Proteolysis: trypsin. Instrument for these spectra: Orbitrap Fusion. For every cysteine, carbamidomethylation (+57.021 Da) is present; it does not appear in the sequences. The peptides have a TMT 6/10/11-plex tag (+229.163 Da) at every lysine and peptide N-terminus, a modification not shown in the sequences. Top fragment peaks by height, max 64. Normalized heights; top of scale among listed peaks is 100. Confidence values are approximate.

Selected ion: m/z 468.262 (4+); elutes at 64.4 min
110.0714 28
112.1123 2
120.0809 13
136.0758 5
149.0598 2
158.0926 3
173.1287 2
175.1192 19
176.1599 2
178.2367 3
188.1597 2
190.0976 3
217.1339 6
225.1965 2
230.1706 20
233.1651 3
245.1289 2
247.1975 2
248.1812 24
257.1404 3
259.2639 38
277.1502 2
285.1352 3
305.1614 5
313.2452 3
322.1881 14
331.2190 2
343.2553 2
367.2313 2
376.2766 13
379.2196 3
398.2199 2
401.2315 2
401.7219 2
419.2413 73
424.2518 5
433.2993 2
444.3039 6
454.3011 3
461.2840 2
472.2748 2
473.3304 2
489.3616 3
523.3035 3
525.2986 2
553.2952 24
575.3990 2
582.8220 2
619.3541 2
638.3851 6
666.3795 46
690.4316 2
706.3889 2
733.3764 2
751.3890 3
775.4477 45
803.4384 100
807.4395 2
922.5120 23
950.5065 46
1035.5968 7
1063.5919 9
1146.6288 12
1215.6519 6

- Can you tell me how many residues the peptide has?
  Peptide length = 14 residues.

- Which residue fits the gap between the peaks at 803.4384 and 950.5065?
  Subtraction gives 147.0681, which matches the residue mass of phenylalanine (F) (147.0684).

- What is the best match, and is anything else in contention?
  {"GHEIHFITSSIPFR": "99%"}

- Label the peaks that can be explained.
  {"175.1192": "y(1)", "322.1881": "y(2)", "419.2413": "y(3)", "619.3541": "y(5)", "706.3889": "y(6)", "807.4395": "y(7)", "424.2518": "b(2)", "553.2952": "b(3)", "277.1502": "b(3)++", "666.3795": "b(4)", "803.4384": "b(5)", "950.5065": "b(6)", "1063.5919": "b(7)", "582.8220": "b(8)++", "158.0926": "y(1)-NH3", "305.1614": "y(2)-NH3", "401.2315": "y(3)-H2O", "1146.6288": "b(8)-H2O", "525.2986": "a(3)", "638.3851": "a(4)", "775.4477": "a(5)", "922.5120": "a(6)", "1035.5968": "a(7)", "217.1339": "PF-CO internal", "245.1289": "PF internal", "257.1404": "HF-CO internal", "285.1352": "HF internal", "398.2199": "IHF internal", "110.0714": "immonium H", "120.0809": "immonium F", "230.1706": "cleaved tag"}

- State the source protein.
  N-acetyl-alpha-D-glucosaminyl L-malate synthase (bshA, P42982), residues 32 to 45.